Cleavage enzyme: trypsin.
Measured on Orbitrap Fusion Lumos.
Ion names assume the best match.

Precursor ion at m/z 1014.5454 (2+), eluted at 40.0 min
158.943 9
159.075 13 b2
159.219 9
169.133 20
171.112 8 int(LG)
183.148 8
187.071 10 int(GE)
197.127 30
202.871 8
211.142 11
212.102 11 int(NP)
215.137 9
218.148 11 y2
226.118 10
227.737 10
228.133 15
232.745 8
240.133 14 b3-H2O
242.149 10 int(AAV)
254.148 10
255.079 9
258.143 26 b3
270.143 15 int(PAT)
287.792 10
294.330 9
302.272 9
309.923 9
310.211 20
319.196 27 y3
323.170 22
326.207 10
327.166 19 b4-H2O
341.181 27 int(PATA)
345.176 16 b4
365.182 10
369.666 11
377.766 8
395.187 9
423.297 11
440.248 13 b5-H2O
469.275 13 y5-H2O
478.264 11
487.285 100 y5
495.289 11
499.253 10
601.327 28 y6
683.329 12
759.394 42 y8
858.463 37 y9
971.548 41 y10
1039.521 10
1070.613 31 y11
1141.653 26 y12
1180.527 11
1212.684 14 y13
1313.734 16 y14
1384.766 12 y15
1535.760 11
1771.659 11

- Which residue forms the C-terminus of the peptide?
  Lysine, symbol K.

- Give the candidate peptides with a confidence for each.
  TGVSLGEATAAVLVSANPATAK
Confidence in the match: high

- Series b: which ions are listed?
  b2, b3 and b4.

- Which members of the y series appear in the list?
  y2, y3, y5, y6, y8, y9, y10, y11, y12, y13, y14 and y15.

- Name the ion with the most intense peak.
  That peak, m/z 487.285, is y5: the last 5 residues (PATAK), charge 1+.

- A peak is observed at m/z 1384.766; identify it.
  Ion: y15. m/z: 1384.766. Corresponds to the last 15 residues (ATAAVLVSANPATAK), charge 1+.